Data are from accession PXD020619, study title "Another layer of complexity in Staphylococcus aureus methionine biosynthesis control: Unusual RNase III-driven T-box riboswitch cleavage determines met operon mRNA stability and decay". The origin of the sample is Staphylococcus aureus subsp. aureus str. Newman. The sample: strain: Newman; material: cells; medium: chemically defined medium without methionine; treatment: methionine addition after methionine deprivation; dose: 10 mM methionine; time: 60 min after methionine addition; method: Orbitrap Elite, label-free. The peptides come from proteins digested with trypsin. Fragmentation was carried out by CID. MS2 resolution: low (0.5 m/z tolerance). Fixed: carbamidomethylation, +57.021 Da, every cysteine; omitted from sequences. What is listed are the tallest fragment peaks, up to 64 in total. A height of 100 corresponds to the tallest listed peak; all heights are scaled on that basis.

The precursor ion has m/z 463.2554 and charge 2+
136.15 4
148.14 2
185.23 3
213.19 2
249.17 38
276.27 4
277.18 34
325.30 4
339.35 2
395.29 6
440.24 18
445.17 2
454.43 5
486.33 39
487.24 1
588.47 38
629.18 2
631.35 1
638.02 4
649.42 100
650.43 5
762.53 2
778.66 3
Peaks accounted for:
m/z 649.42: y5
m/z 486.33: y4
m/z 249.17: a2
m/z 277.18: b2
m/z 440.24: b3
m/z 650.43: b5
m/z 454.43: precursor-H2O++
m/z 325.30: y5++
m/z 276.27: y2
m/z 778.66: b6
m/z 762.53: y6
m/z 148.14: y1
m/z 631.35: y5-H2O
m/z 487.24: y4 13C
Possible identities:
#1 YLYPIKE [99%]
Modified residues: none
Molecular formula: C46H68N8O12
Precursor error: +0.6 ppm
Cleavages seen: 5 of 6
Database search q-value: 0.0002
Order not fixed by the main ion series: P4-I5